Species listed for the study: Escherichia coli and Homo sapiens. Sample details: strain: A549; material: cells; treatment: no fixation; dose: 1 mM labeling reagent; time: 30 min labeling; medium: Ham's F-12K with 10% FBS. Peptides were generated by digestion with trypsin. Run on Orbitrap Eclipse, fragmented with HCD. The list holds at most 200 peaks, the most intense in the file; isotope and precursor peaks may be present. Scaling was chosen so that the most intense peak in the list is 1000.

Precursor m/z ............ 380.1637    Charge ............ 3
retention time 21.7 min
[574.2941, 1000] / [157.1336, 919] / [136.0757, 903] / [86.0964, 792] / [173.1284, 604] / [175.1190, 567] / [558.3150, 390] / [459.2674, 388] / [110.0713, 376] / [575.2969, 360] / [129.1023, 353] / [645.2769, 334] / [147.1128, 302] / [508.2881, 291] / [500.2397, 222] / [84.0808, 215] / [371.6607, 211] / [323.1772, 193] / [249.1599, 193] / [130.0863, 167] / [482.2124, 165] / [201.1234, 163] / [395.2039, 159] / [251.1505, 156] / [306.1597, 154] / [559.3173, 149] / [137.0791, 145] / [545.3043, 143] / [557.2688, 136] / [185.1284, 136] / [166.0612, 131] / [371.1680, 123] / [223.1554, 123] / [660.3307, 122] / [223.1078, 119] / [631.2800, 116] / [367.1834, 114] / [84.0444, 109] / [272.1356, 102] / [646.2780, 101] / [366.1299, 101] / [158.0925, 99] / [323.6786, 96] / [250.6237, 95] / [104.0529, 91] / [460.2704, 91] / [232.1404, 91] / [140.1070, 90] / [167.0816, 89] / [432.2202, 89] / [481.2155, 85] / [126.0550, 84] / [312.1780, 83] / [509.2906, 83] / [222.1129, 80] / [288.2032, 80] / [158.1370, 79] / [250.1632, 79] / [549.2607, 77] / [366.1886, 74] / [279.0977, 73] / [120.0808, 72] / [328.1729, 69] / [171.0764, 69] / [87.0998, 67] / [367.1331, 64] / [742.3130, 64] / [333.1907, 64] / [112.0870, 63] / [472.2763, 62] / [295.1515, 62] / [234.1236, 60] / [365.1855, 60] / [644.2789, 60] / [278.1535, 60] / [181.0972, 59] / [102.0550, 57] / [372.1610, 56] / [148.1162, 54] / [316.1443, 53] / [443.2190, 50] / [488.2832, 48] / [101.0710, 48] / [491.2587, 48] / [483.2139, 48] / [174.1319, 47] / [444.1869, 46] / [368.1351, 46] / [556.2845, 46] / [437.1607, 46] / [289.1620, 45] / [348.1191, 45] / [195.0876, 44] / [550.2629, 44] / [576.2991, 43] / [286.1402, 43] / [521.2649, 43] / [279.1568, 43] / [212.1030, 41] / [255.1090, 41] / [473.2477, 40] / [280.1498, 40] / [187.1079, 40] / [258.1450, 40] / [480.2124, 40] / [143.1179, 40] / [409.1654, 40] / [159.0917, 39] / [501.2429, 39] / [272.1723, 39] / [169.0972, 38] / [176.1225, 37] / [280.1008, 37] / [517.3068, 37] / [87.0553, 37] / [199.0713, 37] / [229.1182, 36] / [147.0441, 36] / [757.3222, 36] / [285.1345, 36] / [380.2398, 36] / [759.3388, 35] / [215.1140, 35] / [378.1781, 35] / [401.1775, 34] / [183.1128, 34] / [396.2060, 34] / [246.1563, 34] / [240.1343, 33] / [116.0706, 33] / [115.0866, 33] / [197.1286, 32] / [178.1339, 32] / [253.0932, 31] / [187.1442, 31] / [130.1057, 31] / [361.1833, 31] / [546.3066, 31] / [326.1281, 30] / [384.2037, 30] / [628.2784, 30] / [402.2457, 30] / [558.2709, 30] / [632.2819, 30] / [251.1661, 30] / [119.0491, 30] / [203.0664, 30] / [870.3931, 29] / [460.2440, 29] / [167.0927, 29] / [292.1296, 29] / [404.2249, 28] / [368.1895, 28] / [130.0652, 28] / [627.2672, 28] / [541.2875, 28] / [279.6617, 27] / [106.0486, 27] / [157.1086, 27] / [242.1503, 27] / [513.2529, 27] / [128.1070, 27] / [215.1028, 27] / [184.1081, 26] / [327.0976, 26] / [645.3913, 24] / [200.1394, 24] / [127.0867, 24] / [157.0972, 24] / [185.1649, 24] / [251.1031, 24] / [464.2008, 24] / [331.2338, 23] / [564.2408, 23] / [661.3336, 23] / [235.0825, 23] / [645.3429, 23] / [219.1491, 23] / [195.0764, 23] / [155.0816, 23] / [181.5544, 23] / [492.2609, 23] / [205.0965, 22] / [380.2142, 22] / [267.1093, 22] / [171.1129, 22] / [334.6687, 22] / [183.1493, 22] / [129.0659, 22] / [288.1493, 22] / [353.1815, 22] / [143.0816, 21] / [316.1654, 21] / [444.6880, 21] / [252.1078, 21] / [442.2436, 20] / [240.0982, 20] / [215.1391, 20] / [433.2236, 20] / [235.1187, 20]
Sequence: ESYQMGHMR (99%)
Modified residues: none; Matched intensity: 21%; Precursor neutral mass: 1137.469 Da; Stretches of unproven order: E1-Y3
Labelled peaks: 175.1190: y1+; 306.1597: y2+; 443.2190: y3+; 222.1129: y3++; 500.2397: y4+; 250.6237: y4++; 631.2800: y5+; 316.1443: y5++; 759.3388: y6+; 157.1086: y1-H2O+; 158.0925: y1-NH3+; 288.1493: y2-H2O+; 742.3130: y6-NH3+; 371.6607: y6-NH3++; 199.0713: b2-H2O+; 102.0550: a1+; 326.1281: int(MGH); 84.0444: imm. E-H2O; 101.0710: imm. Q; 104.0529: imm. M; 110.0713: imm. H; 112.0870: imm. R-NH3; 136.0757: imm. Y; 137.0791: imm. Y isotope; 176.1225: y1+ isotope; 372.1610: y6-NH3++ isotope; 501.2429: y4+ isotope; 632.2819: y5+ isotope
Likely co-fragmented peptide: VDIAEGR (2+), giving 215.1028: b2+; 232.1404: y2+; 361.1833: y3+; 432.2202: y4+; 545.3043: y5+; 660.3307: y6+